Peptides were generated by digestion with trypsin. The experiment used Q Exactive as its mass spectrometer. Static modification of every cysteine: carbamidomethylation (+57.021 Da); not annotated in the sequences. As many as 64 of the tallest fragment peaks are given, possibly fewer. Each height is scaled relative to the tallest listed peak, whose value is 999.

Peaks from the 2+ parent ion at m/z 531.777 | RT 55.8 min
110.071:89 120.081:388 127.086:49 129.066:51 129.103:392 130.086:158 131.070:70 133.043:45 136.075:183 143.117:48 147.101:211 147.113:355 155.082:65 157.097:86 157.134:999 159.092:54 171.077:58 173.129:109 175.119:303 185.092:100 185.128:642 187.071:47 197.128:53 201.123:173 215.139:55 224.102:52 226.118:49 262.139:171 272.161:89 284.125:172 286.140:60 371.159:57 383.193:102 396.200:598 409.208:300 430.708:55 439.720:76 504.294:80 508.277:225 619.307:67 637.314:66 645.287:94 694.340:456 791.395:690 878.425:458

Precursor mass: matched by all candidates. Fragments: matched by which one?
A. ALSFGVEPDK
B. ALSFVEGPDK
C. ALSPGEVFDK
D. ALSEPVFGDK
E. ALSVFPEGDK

ALSPGEVFDK, option C. Matched ions (b and y): 8 for A, 8 for B, 12 for C, 8 for D and 8 for E.

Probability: 99%
Peak annotations: [(147.113, "y1 +K"), (262.139, "y2 +D"), (409.208, "y3 +F"), (508.277, "y4 +V"), (637.314, "y5 +E"), (694.340, "y6 +G"), (791.395, "y7 +P"), (396.200, "y7(2+)"), (878.425, "y8 +S"), (439.720, "y8(2+)"), (185.128, "b2 +AL"), (272.161, "b3 +S"), (129.103, "y1-H2O"), (130.086, "y1-NH3"), (619.307, "y5-H2O"), (430.708, "y8-H2O(2+)"), (157.134, "a2"), (127.086, "internal PG-CO"), (155.082, "internal PG"), (157.097, "internal SP-CO"), (173.129, "internal LS-CO"), (185.092, "internal SP"), (187.071, "internal GE"), (201.123, "internal LS"), (284.125, "internal PGE"), (286.140, "internal GEV"), (383.193, "internal PGEV"), (645.287, "internal PGEVFD"), (120.081, "immonium F")]